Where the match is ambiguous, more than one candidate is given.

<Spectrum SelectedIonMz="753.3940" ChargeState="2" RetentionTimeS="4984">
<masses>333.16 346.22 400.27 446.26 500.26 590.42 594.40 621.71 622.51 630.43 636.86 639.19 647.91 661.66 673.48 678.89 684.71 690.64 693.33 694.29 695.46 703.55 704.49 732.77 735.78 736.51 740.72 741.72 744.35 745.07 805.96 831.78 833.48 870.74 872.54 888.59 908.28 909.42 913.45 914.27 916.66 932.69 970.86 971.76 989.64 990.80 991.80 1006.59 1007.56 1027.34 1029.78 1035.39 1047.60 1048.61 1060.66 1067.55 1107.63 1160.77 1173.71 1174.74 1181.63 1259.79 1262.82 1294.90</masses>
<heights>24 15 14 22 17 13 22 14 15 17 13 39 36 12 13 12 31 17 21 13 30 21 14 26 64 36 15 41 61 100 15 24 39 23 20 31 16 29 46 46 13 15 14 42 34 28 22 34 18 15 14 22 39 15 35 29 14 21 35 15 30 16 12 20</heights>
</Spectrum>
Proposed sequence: FVVIDVETTGNSPK (0.99)
Monoisotopic mass: 1504.7773 Da | Organism: Bacillus subtilis | Neutral mass: 1504.773 Da | Order not fixed by the main ion series: F1-V2, E7-S12, P13-K14
Labelled peaks: b(3) 346.22, y(12)++ 630.43, b(6) 673.48, parent-H2O++ 744.35, y(8) 833.48, y(9) 932.69, y(10) 1047.60, y(10) iso1 1048.61, y(11) 1160.77, y(12) 1259.79, b(12) 1262.82

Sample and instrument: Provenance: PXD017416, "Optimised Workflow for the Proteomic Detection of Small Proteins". Sample from Bacillus subtilis subsp. subtilis str. 168. Sample conditions: strain: 168 trp+; material: cells; extract: trypsin digest; method: LTQ Orbitrap Elite, CID. The digestion used trypsin. The experiment used CID for fragmentation. MS2 resolution: low (0.5 m/z tolerance).